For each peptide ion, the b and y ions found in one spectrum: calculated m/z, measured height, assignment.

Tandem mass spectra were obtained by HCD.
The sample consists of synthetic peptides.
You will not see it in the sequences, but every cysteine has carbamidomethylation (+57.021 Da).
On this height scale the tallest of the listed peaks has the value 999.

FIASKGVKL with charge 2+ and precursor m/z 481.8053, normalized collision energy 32
Mz: 132.10 y: 40 id: y(1)
Mz: 260.20 y: 130 id: y(2)
Mz: 261.16 y: 240 id: b(2)
Mz: 316.21 y: 20 id: y(6)^2
Mz: 332.20 y: 30 id: b(3)
Mz: 351.73 y: 80 id: y(7)^2
Mz: 359.27 y: 20 id: y(3)
Mz: 408.27 y: 90 id: y(8)^2
Mz: 416.29 y: 110 id: y(4)
Mz: 544.38 y: 80 id: y(5)
Mz: 604.35 y: 20 id: b(6)
Mz: 631.41 y: 160 id: y(6)
Mz: 702.45 y: 999 id: y(7)
Mz: 815.53 y: 110 id: y(8)

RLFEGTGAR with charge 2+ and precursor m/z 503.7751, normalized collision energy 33
Mz: 175.12 y: 999 id: y(1)
Mz: 461.25 y: 555 id: y(5)
Mz: 546.30 y: 333 id: b(4)
Mz: 590.29 y: 222 id: y(6)
Mz: 603.32 y: 111 id: b(5)
Mz: 704.37 y: 222 id: b(6)
Mz: 737.36 y: 666 id: y(7)
Mz: 761.39 y: 444 id: b(7)
Mz: 832.43 y: 444 id: b(8)
Mz: 850.44 y: 777 id: y(8)

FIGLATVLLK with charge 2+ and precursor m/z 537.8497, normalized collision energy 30
Mz: 147.11 y: 30 id: y(1)
Mz: 260.20 y: 30 id: y(2)
Mz: 261.16 y: 180 id: b(2)
Mz: 318.18 y: 110 id: b(3)
Mz: 373.28 y: 60 id: y(3)
Mz: 472.35 y: 20 id: y(4)
Mz: 573.40 y: 50 id: y(5)
Mz: 644.43 y: 150 id: y(6)
Mz: 757.52 y: 50 id: y(7)
Mz: 814.54 y: 999 id: y(8)
Mz: 927.62 y: 60 id: y(9)

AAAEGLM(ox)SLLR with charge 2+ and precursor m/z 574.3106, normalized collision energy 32
Mz: 143.08 y: 689 id: b(2)
Mz: 175.12 y: 170 id: y(1)
Mz: 214.12 y: 390 id: b(3)
Mz: 288.20 y: 150 id: y(2)
Mz: 318.18 y: 40 id: y(5)^2
Mz: 343.16 y: 60 id: b(4)
Mz: 374.72 y: 50 id: y(6)^2
Mz: 400.18 y: 30 id: b(5)
Mz: 401.29 y: 70 id: y(3)
Mz: 403.23 y: 50 id: y(7)^2
Mz: 467.75 y: 60 id: y(8)^2
Mz: 488.32 y: 350 id: y(4)
Mz: 503.27 y: 80 id: y(9)^2
Mz: 513.27 y: 20 id: b(6)
Mz: 538.79 y: 10 id: y(10)^2
Mz: 635.35 y: 440 id: y(5)
Mz: 748.44 y: 170 id: y(6)
Mz: 805.46 y: 999 id: y(7)
Mz: 934.50 y: 390 id: y(8)
Mz: 1005.54 y: 320 id: y(9)
Mz: 1076.58 y: 20 id: y(10)